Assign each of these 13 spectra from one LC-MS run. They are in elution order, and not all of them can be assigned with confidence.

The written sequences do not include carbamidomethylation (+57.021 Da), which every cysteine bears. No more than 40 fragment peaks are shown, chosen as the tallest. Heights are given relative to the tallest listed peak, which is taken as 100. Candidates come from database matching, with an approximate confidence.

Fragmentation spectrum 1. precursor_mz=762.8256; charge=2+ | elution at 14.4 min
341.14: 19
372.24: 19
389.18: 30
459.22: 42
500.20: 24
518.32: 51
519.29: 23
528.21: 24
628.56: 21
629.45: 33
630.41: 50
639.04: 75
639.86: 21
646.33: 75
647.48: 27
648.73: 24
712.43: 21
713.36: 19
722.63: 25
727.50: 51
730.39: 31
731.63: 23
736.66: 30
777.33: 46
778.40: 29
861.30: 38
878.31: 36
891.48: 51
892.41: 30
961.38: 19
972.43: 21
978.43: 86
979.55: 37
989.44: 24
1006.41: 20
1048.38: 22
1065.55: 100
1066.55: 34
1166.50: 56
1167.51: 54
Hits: {"DNQTSSNMQENQK isolated at M+1": 0.99}
Mods: none; Chemical formula: C57H94N20O27S; Calculated monoisotopic mass: 1522.6318 Da; Measured neutral mass: 1523.637 Da (M+1 peak)
Interpreted peaks:
341.14: 19 [b3-NH3]
372.24: 19 [y3-NH3]
389.18: 30 [y3]
459.22: 42 [b4]
500.20: 24 [y4-H2O]
518.32: 51 [y4]
519.29: 23 [y4 13C]
528.21: 24 [b5-H2O]
628.56: 21 [unknown]
629.45: 33 [unknown]
630.41: 50 [unknown]
639.04: 75 [unknown]
639.86: 21 [unknown]
646.33: 75 [y5]
647.48: 27 [y5 13C]
648.73: 24 [unknown]
712.43: 21 [unknown]
713.36: 19 [unknown]
722.63: 25 [unknown]
727.50: 51 [unknown]
730.39: 31 [unknown]
731.63: 23 [unknown]
736.66: 30 [unknown]
777.33: 46 [y6]
778.40: 29 [y6 13C]
861.30: 38 [b8-NH3]
878.31: 36 [b8]
891.48: 51 [y7]
892.41: 30 [y7 13C]
961.38: 19 [y8-NH3]
972.43: 21 [unknown]
978.43: 86 [y8]
979.55: 37 [y8 13C]
989.44: 24 [b9-NH3]
1006.41: 20 [b9]
1048.38: 22 [y9-NH3]
1065.55: 100 [y9]
1066.55: 34 [y9 13C]
1166.50: 56 [y10]
1167.51: 54 [unknown]

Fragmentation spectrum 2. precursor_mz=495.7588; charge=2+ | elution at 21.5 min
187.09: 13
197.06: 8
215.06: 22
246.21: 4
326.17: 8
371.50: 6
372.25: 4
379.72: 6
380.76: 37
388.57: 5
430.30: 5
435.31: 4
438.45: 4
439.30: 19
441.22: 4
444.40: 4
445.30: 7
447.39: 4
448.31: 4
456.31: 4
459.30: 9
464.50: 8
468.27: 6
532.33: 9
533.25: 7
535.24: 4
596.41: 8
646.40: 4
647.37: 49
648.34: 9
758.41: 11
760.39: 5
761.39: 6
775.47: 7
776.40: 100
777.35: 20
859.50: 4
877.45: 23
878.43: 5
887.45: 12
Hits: {"ITEN(+0.98)SAQVK": 0.98}
Mods: deamidation on N4; Chemical formula: C41H71N11O17; Calculated monoisotopic mass: 989.5029 Da; Measured neutral mass: 989.503 Da
Interpreted peaks:
187.09: 13 [a2]
197.06: 8 [b2-H2O]
215.06: 22 [b2]
246.21: 4 [y2]
326.17: 8 [b3-H2O]
371.50: 6 [unknown]
372.25: 4 [unknown]
379.72: 6 [unknown]
380.76: 37 [unknown]
388.57: 5 [unknown]
430.30: 5 [unknown]
435.31: 4 [unknown]
438.45: 4 [unknown]
439.30: 19 [y8++]
441.22: 4 [b4-H2O]
444.40: 4 [unknown]
445.30: 7 [y4]
447.39: 4 [unknown]
448.31: 4 [unknown]
456.31: 4 [unknown]
459.30: 9 [b4]
464.50: 8 [unknown]
468.27: 6 [unknown]
532.33: 9 [y5]
533.25: 7 [unknown]
535.24: 4 [unknown]
596.41: 8 [unknown]
646.40: 4 [unknown]
647.37: 49 [y6]
648.34: 9 [y6 13C]
758.41: 11 [y7-H2O]
760.39: 5 [unknown]
761.39: 6 [unknown]
775.47: 7 [unknown]
776.40: 100 [y7]
777.35: 20 [y7 13C]
859.50: 4 [y8-H2O]
877.45: 23 [y8]
878.43: 5 [y8 13C]
887.45: 12 [unknown]

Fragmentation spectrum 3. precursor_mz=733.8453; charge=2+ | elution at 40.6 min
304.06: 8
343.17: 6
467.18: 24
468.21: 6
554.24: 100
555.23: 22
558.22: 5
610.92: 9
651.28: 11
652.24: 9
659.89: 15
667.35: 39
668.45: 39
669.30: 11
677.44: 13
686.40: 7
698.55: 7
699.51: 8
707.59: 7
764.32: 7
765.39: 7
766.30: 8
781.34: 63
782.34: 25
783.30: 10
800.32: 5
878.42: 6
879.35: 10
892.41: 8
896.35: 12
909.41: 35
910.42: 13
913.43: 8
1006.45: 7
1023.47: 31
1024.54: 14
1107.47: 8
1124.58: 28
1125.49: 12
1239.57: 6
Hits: {"LNN(+0.98)TNQNLSYER": 0.80, "LN(+0.98)NTNQNLSYER": 0.15}
Too few site-determining ions to place the modification firmly.
Measured neutral mass: 1465.676 Da
Interpreted peaks (best match):
304.06: 8 [y2]
343.17: 6 [b3]
467.18: 24 [y3]
468.21: 6 [y3 13C]
554.24: 100 [y4]
555.23: 22 [y4 13C]
558.22: 5 [b5]
610.92: 9 [unknown]
651.28: 11 [unknown]
652.24: 9 [unknown]
659.89: 15 [unknown]
667.35: 39 [y5]
668.45: 39 [unknown]
669.30: 11 [unknown]
677.44: 13 [y11++]
686.40: 7 [b6]
698.55: 7 [unknown]
699.51: 8 [unknown]
707.59: 7 [unknown]
764.32: 7 [y6-NH3]
765.39: 7 [unknown]
766.30: 8 [unknown]
781.34: 63 [y6]
782.34: 25 [unknown]
783.30: 10 [unknown]
800.32: 5 [b7]
878.42: 6 [unknown]
879.35: 10 [unknown]
892.41: 8 [y7-NH3]
896.35: 12 [b8-NH3]
909.41: 35 [y7]
910.42: 13 [y7 13C]
913.43: 8 [b8]
1006.45: 7 [y8-NH3]
1023.47: 31 [y8]
1024.54: 14 [y8 13C]
1107.47: 8 [y9-NH3]
1124.58: 28 [y9]
1125.49: 12 [y9 13C]
1239.57: 6 [y10]

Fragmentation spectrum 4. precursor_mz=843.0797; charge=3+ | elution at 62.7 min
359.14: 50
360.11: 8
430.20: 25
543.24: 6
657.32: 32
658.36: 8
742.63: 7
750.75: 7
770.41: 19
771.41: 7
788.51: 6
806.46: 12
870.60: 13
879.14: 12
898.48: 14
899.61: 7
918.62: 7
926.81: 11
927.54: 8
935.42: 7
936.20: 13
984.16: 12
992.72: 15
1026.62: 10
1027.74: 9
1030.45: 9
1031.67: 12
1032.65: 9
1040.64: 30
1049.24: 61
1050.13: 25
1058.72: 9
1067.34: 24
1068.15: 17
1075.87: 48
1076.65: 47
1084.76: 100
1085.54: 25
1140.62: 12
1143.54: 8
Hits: {"IHQTNFSSDLNENQQINLAPDK isolated at M+1": 0.98}
Mods: none; Chemical formula: C107H168N32O39; Calculated monoisotopic mass: 2525.2146 Da; Measured neutral mass: 2526.217 Da (M+1 peak)
Interpreted peaks:
359.14: 50 [y3]
360.11: 8 [y3 13C]
430.20: 25 [y4]
543.24: 6 [y5]
657.32: 32 [y6]
658.36: 8 [y6 13C]
742.63: 7 [unknown]
750.75: 7 [b13++]
770.41: 19 [y7]
771.41: 7 [y7 13C]
788.51: 6 [unknown]
806.46: 12 [unknown]
870.60: 13 [unknown]
879.14: 12 [b15++]
898.48: 14 [y8]
899.61: 7 [y8 13C]
918.62: 7 [unknown]
926.81: 11 [unknown]
927.54: 8 [unknown]
935.42: 7 [b16++]
936.20: 13 [unknown]
984.16: 12 [unknown]
992.72: 15 [b17++]
1026.62: 10 [y9]
1027.74: 9 [unknown]
1030.45: 9 [b9]
1031.67: 12 [unknown]
1032.65: 9 [unknown]
1040.64: 30 [unknown]
1049.24: 61 [b18++]
1050.13: 25 [unknown]
1058.72: 9 [unknown]
1067.34: 24 [unknown]
1068.15: 17 [unknown]
1075.87: 48 [unknown]
1076.65: 47 [unknown]
1084.76: 100 [b19++]
1085.54: 25 [unknown]
1140.62: 12 [y10]
1143.54: 8 [b10]

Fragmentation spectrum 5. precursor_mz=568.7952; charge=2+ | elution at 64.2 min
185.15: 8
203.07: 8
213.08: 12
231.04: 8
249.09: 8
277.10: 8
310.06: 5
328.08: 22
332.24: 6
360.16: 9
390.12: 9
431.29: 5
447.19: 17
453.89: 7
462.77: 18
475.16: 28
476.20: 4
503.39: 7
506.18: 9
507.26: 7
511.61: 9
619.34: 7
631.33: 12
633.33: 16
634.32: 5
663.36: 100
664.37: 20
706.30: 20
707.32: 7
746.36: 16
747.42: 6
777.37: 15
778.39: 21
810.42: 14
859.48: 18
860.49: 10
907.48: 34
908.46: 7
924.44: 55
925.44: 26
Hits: {"LVFASIN(+0.98)DEK": 0.75}
Measured neutral mass: 1135.576 Da
Interpreted peaks:
185.15: 8 [a2]
203.07: 8 [unknown]
213.08: 12 [b2]
231.04: 8 [unknown]
249.09: 8 [unknown]
277.10: 8 [unknown]
310.06: 5 [y5++]
328.08: 22 [unknown]
332.24: 6 [a3]
360.16: 9 [b3]
390.12: 9 [unknown]
431.29: 5 [b4]
447.19: 17 [unknown]
453.89: 7 [unknown]
462.77: 18 [y8++]
475.16: 28 [unknown]
476.20: 4 [unknown]
503.39: 7 [y9-H2O++]
506.18: 9 [y4]
507.26: 7 [unknown]
511.61: 9 [unknown]
619.34: 7 [y5]
631.33: 12 [b6]
633.33: 16 [unknown]
634.32: 5 [unknown]
663.36: 100 [unknown]
664.37: 20 [unknown]
706.30: 20 [y6]
707.32: 7 [y6 13C]
746.36: 16 [b7]
747.42: 6 [b7 13C]
777.37: 15 [y7]
778.39: 21 [unknown]
810.42: 14 [unknown]
859.48: 18 [unknown]
860.49: 10 [unknown]
907.48: 34 [unknown]
908.46: 7 [unknown]
924.44: 55 [y8]
925.44: 26 [y8 13C]

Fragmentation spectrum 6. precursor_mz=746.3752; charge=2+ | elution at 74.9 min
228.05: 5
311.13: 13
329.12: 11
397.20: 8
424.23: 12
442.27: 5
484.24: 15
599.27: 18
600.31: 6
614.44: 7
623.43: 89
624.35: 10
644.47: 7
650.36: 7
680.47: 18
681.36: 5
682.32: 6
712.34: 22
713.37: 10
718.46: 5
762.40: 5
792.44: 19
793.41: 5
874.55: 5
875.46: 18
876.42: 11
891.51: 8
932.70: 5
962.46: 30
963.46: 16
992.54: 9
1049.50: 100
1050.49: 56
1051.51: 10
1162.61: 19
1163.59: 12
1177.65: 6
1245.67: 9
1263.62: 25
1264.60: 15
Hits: {"INTISSYLDSSYK isolated at M+1": 0.99}
Mods: none; Chemical formula: C66H103N15O24; Calculated monoisotopic mass: 1489.7300 Da; Measured neutral mass: 1490.736 Da (M+1 peak)
Interpreted peaks:
228.05: 5 [b2]
311.13: 13 [b3-H2O]
329.12: 11 [b3]
397.20: 8 [y3]
424.23: 12 [b4-H2O]
442.27: 5 [b4]
484.24: 15 [y4]
599.27: 18 [y5]
600.31: 6 [y5 13C]
614.44: 7 [unknown]
623.43: 89 [y11-H2O++]
624.35: 10 [unknown]
644.47: 7 [unknown]
650.36: 7 [unknown]
680.47: 18 [y12-H2O++]
681.36: 5 [unknown]
682.32: 6 [unknown]
712.34: 22 [y6]
713.37: 10 [y6 13C]
718.46: 5 [unknown]
762.40: 5 [b7-NH3]
792.44: 19 [unknown]
793.41: 5 [unknown]
874.55: 5 [b8-H2O]
875.46: 18 [y7]
876.42: 11 [y7 13C]
891.51: 8 [unknown]
932.70: 5 [unknown]
962.46: 30 [y8]
963.46: 16 [y8 13C]
992.54: 9 [unknown]
1049.50: 100 [y9]
1050.49: 56 [y9 13C]
1051.51: 10 [unknown]
1162.61: 19 [y10]
1163.59: 12 [unknown]
1177.65: 6 [unknown]
1245.67: 9 [y11-H2O]
1263.62: 25 [y11]
1264.60: 15 [y11 13C]

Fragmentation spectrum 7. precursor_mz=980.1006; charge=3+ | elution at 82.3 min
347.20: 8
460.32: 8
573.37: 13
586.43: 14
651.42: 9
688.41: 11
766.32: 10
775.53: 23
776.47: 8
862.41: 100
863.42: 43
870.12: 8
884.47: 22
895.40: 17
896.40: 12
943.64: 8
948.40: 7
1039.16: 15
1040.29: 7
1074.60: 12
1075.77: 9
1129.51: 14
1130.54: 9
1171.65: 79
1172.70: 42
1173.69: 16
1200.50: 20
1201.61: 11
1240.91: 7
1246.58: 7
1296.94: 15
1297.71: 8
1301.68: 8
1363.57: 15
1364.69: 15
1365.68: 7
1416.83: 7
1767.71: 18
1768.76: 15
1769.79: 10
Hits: {"MREYAN(+0.98)ESFAYCDEPIVSSDIIGDR": 0.95}
Mods: deamidation on N6; Chemical formula: C125H188N32O46S2; Calculated monoisotopic mass: 2937.2797 Da; Measured neutral mass: 2937.280 Da
Interpreted peaks:
347.20: 8 [y3]
460.32: 8 [y4]
573.37: 13 [y5]
586.43: 14 [y11++]
651.42: 9 [unknown]
688.41: 11 [y6]
766.32: 10 [b6]
775.53: 23 [y7]
776.47: 8 [y7 13C]
862.41: 100 [y8]
863.42: 43 [y8 13C]
870.12: 8 [y15++]
884.47: 22 [b14++]
895.40: 17 [b7]
896.40: 12 [b7 13C]
943.64: 8 [y9-H2O]
948.40: 7 [unknown]
1039.16: 15 [b17++]
1040.29: 7 [unknown]
1074.60: 12 [y10]
1075.77: 9 [y10 13C]
1129.51: 14 [b9]
1130.54: 9 [b9 13C]
1171.65: 79 [y11]
1172.70: 42 [y11 13C]
1173.69: 16 [unknown]
1200.50: 20 [b10]
1201.61: 11 [b10 13C]
1240.91: 7 [unknown]
1246.58: 7 [unknown]
1296.94: 15 [b22++]
1297.71: 8 [unknown]
1301.68: 8 [unknown]
1363.57: 15 [b11]
1364.69: 15 [b11 13C]
1365.68: 7 [unknown]
1416.83: 7 [unknown]
1767.71: 18 [b14]
1768.76: 15 [b14 13C]
1769.79: 10 [unknown]

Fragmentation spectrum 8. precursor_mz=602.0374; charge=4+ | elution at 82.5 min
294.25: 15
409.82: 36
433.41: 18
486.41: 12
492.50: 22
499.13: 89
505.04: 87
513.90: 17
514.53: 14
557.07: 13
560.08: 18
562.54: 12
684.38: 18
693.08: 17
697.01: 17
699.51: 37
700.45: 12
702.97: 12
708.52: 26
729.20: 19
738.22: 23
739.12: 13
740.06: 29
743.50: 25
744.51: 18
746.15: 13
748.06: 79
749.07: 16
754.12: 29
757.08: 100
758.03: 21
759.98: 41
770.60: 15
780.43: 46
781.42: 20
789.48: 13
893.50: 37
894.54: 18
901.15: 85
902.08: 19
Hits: not identified
Measured neutral mass: 2404.120 Da

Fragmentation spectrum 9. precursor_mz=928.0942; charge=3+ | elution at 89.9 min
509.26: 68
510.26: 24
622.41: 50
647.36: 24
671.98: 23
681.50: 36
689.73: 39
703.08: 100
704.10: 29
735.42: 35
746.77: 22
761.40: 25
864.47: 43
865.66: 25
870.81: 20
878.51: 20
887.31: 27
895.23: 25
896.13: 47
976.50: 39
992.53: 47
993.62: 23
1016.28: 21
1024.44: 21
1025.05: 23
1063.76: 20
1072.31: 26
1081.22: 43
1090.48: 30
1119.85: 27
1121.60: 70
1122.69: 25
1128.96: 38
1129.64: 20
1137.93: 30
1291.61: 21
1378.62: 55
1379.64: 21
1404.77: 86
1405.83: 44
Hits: {"RNSSN(+0.98)SGGSQNSNSPWEQEIISQFK": 0.45, "RN(+0.98)SSNSGGSQNSNSPWEQEIISQFK": 0.45}
Too few site-determining ions to place the modification firmly.
Measured neutral mass: 2781.261 Da
Interpreted peaks (best match):
509.26: 68 [y4]
510.26: 24 [y4 13C]
622.41: 50 [y5]
647.36: 24 [b6]
671.98: 23 [unknown]
681.50: 36 [unknown]
689.73: 39 [b14++]
703.08: 100 [y11++]
704.10: 29 [unknown]
735.42: 35 [y6]
746.77: 22 [y12++]
761.40: 25 [b8]
864.47: 43 [y7]
865.66: 25 [y7 13C]
870.81: 20 [unknown]
878.51: 20 [unknown]
887.31: 27 [unknown]
895.23: 25 [unknown]
896.13: 47 [b17++]
976.50: 39 [b10]
992.53: 47 [y8]
993.62: 23 [y8 13C]
1016.28: 21 [unknown]
1024.44: 21 [b19++]
1025.05: 23 [unknown]
1063.76: 20 [unknown]
1072.31: 26 [unknown]
1081.22: 43 [b20++]
1090.48: 30 [b11]
1119.85: 27 [unknown]
1121.60: 70 [y9]
1122.69: 25 [y9 13C]
1128.96: 38 [unknown]
1129.64: 20 [unknown]
1137.93: 30 [b21++]
1291.61: 21 [b13]
1378.62: 55 [b14]
1379.64: 21 [b14 13C]
1404.77: 86 [y11]
1405.83: 44 [y11 13C]

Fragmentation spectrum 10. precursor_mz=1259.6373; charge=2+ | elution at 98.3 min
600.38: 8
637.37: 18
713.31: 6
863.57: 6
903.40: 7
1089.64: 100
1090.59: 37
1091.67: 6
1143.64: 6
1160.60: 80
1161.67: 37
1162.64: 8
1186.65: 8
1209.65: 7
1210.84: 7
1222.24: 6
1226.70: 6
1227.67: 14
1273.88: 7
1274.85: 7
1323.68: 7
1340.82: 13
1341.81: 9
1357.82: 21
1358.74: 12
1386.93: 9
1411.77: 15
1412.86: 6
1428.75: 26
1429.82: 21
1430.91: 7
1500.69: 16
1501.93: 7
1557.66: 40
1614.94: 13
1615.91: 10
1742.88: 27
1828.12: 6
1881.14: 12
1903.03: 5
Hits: {"GVM(+15.99)TAVDNVNNIIAPEIIGLCCK isolated at M+1": 0.90}
Mods: oxidation on M3; Chemical formula: C106H181N29O35S3; Calculated monoisotopic mass: 2516.2437 Da; Measured neutral mass: 2517.260 Da (M+1 peak)
Interpreted peaks:
600.38: 8 [unknown]
637.37: 18 [y5]
713.31: 6 [unknown]
863.57: 6 [y7]
903.40: 7 [b9]
1089.64: 100 [y9]
1090.59: 37 [y9 13C]
1091.67: 6 [unknown]
1143.64: 6 [y10-NH3]
1160.60: 80 [y10]
1161.67: 37 [y10 13C]
1162.64: 8 [unknown]
1186.65: 8 [unknown]
1209.65: 7 [unknown]
1210.84: 7 [unknown]
1222.24: 6 [unknown]
1226.70: 6 [b12-H2O]
1227.67: 14 [b12-NH3]
1273.88: 7 [y11]
1274.85: 7 [unknown]
1323.68: 7 [unknown]
1340.82: 13 [b13-NH3]
1341.81: 9 [b13-NH3 13C]
1357.82: 21 [b13]
1358.74: 12 [b13 13C]
1386.93: 9 [y12]
1411.77: 15 [b14-NH3]
1412.86: 6 [b14-NH3 13C]
1428.75: 26 [b14]
1429.82: 21 [b14 13C]
1430.91: 7 [unknown]
1500.69: 16 [y13]
1501.93: 7 [unknown]
1557.66: 40 [unknown]
1614.94: 13 [y14]
1615.91: 10 [y14 13C]
1742.88: 27 [unknown]
1828.12: 6 [y16]
1881.14: 12 [b18]
1903.03: 5 [unknown]

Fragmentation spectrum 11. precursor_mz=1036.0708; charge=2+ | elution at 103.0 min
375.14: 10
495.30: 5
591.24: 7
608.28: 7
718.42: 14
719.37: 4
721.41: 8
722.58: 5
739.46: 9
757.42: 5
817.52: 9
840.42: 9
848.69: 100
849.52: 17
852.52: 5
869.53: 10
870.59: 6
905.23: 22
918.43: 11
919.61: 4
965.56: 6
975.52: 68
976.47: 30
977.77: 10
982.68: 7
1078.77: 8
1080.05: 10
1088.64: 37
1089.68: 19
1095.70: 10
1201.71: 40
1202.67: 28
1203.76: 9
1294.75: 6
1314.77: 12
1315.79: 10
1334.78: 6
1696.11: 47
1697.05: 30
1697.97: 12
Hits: {"NFIPGNLIIIGTVNSNLDR isolated at M+1": 0.99}
Mods: none; Chemical formula: C92H152N26O28; Calculated monoisotopic mass: 2069.1269 Da; Measured neutral mass: 2070.127 Da (M+1 peak)
Interpreted peaks:
375.14: 10 [b3]
495.30: 5 [unknown]
591.24: 7 [unknown]
608.28: 7 [unknown]
718.42: 14 [y6]
719.37: 4 [y6 13C]
721.41: 8 [unknown]
722.58: 5 [unknown]
739.46: 9 [b7-NH3]
757.42: 5 [unknown]
817.52: 9 [y7]
840.42: 9 [unknown]
848.69: 100 [y16++]
849.52: 17 [unknown]
852.52: 5 [b8-NH3]
869.53: 10 [b8]
870.59: 6 [b8 13C]
905.23: 22 [y17++]
918.43: 11 [y8]
919.61: 4 [y8 13C]
965.56: 6 [b9-NH3]
975.52: 68 [y9]
976.47: 30 [y9 13C]
977.77: 10 [unknown]
982.68: 7 [b9]
1078.77: 8 [b10-NH3]
1080.05: 10 [unknown]
1088.64: 37 [y10]
1089.68: 19 [y10 13C]
1095.70: 10 [b10]
1201.71: 40 [y11]
1202.67: 28 [y11 13C]
1203.76: 9 [unknown]
1294.75: 6 [unknown]
1314.77: 12 [y12]
1315.79: 10 [y12 13C]
1334.78: 6 [b13-H2O]
1696.11: 47 [y16]
1697.05: 30 [y16 13C]
1697.97: 12 [unknown]

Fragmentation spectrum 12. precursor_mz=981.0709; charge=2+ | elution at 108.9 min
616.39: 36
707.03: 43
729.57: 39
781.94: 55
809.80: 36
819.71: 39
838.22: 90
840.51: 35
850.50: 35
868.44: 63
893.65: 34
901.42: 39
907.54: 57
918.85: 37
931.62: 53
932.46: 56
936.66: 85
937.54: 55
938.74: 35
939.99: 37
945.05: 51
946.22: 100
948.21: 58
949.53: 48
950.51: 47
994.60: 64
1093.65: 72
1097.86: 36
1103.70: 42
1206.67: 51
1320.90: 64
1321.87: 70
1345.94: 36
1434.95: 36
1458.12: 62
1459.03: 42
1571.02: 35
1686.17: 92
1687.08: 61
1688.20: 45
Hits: {"GLDIGAIN(+0.98)LVHQIILDQK": 0.50, "GLDIGAINLVHQIILDQK isolated at M+1": 0.40}
Either deamidation, or the instrument picked a heavier isotope.
Measured neutral mass: 1960.127 Da
Interpreted peaks (best match):
616.39: 36 [y5]
707.03: 43 [unknown]
729.57: 39 [y6]
781.94: 55 [y14++]
809.80: 36 [unknown]
819.71: 39 [unknown]
838.22: 90 [unknown]
840.51: 35 [unknown]
850.50: 35 [unknown]
868.44: 63 [b9]
893.65: 34 [unknown]
901.42: 39 [unknown]
907.54: 57 [unknown]
918.85: 37 [unknown]
931.62: 53 [unknown]
932.46: 56 [unknown]
936.66: 85 [unknown]
937.54: 55 [unknown]
938.74: 35 [unknown]
939.99: 37 [unknown]
945.05: 51 [unknown]
946.22: 100 [unknown]
948.21: 58 [unknown]
949.53: 48 [unknown]
950.51: 47 [unknown]
994.60: 64 [y8]
1093.65: 72 [y9]
1097.86: 36 [unknown]
1103.70: 42 [unknown]
1206.67: 51 [y10]
1320.90: 64 [unknown]
1321.87: 70 [y11]
1345.94: 36 [b13]
1434.95: 36 [y12]
1458.12: 62 [unknown]
1459.03: 42 [unknown]
1571.02: 35 [unknown]
1686.17: 92 [unknown]
1687.08: 61 [unknown]
1688.20: 45 [unknown]

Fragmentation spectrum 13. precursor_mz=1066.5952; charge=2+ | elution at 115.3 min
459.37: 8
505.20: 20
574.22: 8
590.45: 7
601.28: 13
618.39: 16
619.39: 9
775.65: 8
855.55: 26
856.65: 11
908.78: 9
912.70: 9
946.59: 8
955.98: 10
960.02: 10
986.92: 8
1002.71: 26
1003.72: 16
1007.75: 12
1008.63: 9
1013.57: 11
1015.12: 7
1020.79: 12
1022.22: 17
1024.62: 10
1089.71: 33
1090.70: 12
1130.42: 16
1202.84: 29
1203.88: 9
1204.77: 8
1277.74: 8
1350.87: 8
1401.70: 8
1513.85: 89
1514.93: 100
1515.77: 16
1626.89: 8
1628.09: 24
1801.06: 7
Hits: {"NINYIPDVLSFPSNLIIAK isolated at M+1": 0.90}
Mods: none; Chemical formula: C100H159N23O28; Calculated monoisotopic mass: 2130.1725 Da; Measured neutral mass: 2131.176 Da (M+1 peak)
Interpreted peaks:
459.37: 8 [unknown]
505.20: 20 [b4]
574.22: 8 [unknown]
590.45: 7 [a5]
601.28: 13 [b5-NH3]
618.39: 16 [b5]
619.39: 9 [unknown]
775.65: 8 [unknown]
855.55: 26 [y8]
856.65: 11 [y8 13C]
908.78: 9 [unknown]
912.70: 9 [b8-NH3]
946.59: 8 [unknown]
955.98: 10 [unknown]
960.02: 10 [unknown]
986.92: 8 [unknown]
1002.71: 26 [y9]
1003.72: 16 [y9 13C]
1007.75: 12 [unknown]
1008.63: 9 [unknown]
1013.57: 11 [unknown]
1015.12: 7 [unknown]
1020.79: 12 [unknown]
1022.22: 17 [unknown]
1024.62: 10 [b9-H2O]
1089.71: 33 [y10]
1090.70: 12 [y10 13C]
1130.42: 16 [unknown]
1202.84: 29 [y11]
1203.88: 9 [y11 13C]
1204.77: 8 [unknown]
1277.74: 8 [unknown]
1350.87: 8 [unknown]
1401.70: 8 [unknown]
1513.85: 89 [y14]
1514.93: 100 [y14 13C]
1515.77: 16 [unknown]
1626.89: 8 [y15]
1628.09: 24 [unknown]
1801.06: 7 [b16]

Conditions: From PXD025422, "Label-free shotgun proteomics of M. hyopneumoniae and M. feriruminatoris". The study covers Mesomycoplasma hyopneumoniae 232 and Mycoplasma feriruminatoris. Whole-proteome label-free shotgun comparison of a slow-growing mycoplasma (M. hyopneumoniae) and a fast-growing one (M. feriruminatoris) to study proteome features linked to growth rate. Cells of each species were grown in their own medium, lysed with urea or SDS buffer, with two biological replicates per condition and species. Enzymatic digestion was performed using trypsin. Spectra were acquired by CID fragmentation; the instrument was LTQ Orbitrap Velos. Fragments were measured at unit resolution, so match them within 0.5 m/z.